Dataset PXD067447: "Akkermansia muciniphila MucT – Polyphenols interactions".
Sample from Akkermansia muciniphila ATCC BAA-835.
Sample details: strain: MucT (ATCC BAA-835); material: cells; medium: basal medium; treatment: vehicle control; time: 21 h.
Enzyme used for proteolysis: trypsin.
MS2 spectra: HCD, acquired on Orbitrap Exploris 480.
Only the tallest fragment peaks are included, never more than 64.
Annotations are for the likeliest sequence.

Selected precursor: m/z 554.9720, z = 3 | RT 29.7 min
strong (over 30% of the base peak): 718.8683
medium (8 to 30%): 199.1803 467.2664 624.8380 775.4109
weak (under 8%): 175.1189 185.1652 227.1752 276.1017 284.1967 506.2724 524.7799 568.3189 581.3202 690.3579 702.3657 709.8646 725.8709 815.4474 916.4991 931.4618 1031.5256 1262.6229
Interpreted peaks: 175.12 [y1 +R] | 506.27 [y4 +PAY] | 467.27 [y8^2+] | 524.78 [y9^2+ +D] | 581.32 [y10^2+ +I] | 624.84 [y11^2+ +S] | 690.36 [y12^2+ +M] | 718.87 [y13^2+ +G] | 775.41 [y14^2+ +I] | 227.18 [b2 +LI] | 284.20 [b3 +G] | 702.37 [y6-NH3] | 815.45 [y7-NH3] | 916.50 [y8-NH3] | 1031.53 [y9-NH3] | 709.86 [y13-H2O^2+] | 199.18 [a2] | 276.10 [GMS internal]
Peptide matches:
- LIGMSIDTLGRPAYR, probability 99%
Chemical formula: C73H123N21O21S
Monoisotopic mass: 1661.8923 Da
Precursor mass error: +1.1 ppm
Intensity explained: 96%
Bond coverage: 9 of 14
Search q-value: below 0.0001
From protein: Glycine dehydrogenase (decarboxylating) (gcvP, B2UNH4)
Species: Akkermansia muciniphila
Precursor neutral mass: 1661.894 Da
Stretches of unproven order: T8-R11, P12-Y14